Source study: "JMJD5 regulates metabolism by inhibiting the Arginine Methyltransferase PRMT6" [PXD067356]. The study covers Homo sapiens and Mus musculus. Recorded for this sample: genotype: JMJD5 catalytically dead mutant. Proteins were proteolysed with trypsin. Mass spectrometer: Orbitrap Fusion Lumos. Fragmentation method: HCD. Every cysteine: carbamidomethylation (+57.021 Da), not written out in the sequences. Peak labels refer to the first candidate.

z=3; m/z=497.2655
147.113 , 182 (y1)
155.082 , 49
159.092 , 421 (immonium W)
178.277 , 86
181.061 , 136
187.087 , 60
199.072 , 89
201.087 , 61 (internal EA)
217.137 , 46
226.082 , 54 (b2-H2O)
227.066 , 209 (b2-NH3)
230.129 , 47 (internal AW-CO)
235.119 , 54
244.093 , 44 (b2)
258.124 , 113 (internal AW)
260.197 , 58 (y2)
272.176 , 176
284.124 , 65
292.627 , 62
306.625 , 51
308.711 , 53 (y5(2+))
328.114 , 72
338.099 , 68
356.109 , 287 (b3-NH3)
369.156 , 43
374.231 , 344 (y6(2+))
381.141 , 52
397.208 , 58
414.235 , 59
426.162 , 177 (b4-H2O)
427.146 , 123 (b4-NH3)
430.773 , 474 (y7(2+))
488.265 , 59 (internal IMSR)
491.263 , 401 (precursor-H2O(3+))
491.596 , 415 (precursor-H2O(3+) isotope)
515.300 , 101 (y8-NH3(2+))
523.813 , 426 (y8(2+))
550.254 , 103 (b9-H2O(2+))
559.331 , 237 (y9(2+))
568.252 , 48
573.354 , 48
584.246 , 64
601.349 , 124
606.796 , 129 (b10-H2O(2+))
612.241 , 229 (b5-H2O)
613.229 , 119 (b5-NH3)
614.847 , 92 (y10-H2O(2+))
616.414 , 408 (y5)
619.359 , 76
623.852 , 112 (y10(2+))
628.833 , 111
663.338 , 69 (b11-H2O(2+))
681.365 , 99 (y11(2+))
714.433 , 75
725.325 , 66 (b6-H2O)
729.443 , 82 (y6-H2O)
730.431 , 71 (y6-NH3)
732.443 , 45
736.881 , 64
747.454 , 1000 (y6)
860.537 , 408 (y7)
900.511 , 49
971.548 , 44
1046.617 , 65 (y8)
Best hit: QDEAWIMSRLIK (very high)
Modifications: none
Elemental formula: C66H108N18O19S
Monoisotopic mass: 1488.7759 Da
Matched intensity: 79%
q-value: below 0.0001
Precursor neutral mass: 1488.775 Da
Residues the ladder does not order: S8-L10